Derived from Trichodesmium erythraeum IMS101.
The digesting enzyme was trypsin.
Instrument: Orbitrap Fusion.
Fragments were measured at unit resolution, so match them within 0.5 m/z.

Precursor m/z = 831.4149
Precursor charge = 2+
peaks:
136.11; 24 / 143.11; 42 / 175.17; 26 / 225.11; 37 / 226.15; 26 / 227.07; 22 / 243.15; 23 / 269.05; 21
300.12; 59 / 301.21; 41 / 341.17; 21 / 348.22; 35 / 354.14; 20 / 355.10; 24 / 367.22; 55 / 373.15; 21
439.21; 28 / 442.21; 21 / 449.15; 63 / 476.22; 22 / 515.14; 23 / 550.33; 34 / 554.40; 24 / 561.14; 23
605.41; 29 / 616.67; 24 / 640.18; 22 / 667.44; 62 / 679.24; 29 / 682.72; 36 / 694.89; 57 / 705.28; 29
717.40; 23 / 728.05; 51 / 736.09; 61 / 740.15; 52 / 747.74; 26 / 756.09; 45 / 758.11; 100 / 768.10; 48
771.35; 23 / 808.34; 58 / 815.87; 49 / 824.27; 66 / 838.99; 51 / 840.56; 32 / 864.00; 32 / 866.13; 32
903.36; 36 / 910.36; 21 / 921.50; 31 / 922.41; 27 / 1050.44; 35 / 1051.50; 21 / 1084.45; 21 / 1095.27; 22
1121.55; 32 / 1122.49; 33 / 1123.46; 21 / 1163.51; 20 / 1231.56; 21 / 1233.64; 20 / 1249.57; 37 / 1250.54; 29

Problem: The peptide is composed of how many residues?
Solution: Residues: 15.

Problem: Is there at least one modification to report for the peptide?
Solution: No modifications to list.

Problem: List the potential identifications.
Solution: ELGIQAEIEETTSNK
Assignment confidence: 99%

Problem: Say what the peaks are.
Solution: y3 at 348.22 | y4 at 449.15 | y5 at 550.33 | y6 at 679.24 | y7 at 808.34 | y8 at 921.50 | y9 at 1050.44 | y10 at 1121.55 | y11 at 1249.57 | b2 at 243.15 | b3 at 300.12 | y11-18 at 1231.56 | b2-18 at 225.11 | y9 isotope at 1051.50 | y11 isotope at 1250.54

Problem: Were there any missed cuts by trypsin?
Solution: No.

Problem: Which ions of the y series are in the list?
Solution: y3, y4, y5, y6, y7, y8, y9, y10 and y11.

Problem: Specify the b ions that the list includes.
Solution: b2 and b3.